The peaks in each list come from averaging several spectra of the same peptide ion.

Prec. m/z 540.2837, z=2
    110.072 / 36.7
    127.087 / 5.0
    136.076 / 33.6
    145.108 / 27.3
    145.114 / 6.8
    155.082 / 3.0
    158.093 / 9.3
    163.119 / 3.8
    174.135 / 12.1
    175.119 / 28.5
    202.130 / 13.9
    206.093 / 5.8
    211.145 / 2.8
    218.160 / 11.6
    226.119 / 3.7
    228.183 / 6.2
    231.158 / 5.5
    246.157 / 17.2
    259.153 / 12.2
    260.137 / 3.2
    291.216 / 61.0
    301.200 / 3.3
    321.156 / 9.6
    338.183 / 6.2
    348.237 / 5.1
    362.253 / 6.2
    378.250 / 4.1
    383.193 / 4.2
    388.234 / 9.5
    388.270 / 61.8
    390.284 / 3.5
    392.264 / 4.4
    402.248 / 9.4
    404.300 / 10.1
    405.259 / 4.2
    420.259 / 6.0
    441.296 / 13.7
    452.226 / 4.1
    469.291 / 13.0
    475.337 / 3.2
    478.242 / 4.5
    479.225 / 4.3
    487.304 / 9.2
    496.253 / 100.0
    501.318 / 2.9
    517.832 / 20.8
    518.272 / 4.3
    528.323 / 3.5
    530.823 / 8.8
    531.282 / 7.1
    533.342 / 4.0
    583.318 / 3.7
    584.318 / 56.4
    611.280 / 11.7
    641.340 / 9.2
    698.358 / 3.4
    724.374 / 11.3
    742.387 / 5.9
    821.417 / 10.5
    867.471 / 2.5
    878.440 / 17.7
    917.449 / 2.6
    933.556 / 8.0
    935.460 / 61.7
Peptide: [iTRAQ4plex]-GGPLDGTYR - 99%
PTMs: an iTRAQ 4-plex tag on the N-terminus | Molecular formula: C44[13C]3H74N13[15N]O15 | Monoisotopic mass: 1078.5529 Da | Residues the ladder does not order: P3-L4
Assigned peaks:
175.119 y1
338.183 y2
496.253 y4
611.280 y5
821.417 y7
878.440 y8
202.130 b1
259.153 b2
469.291 b4
584.318 b5
641.340 b6
742.387 b7
158.093 y1-NH3
321.156 y2-NH3
478.242 y4-H2O
479.225 y4-NH3
174.135 a1
231.158 a2
441.296 a4
531.282 precursor-H2O++
127.087 GP-CO internal
155.082 GP internal
211.145 PL internal
383.193 GPLD internal
136.076 imm. Y
145.108 whole tag

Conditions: Sampled organism(s): Plasmodium falciparum. Fragmentation | HCD.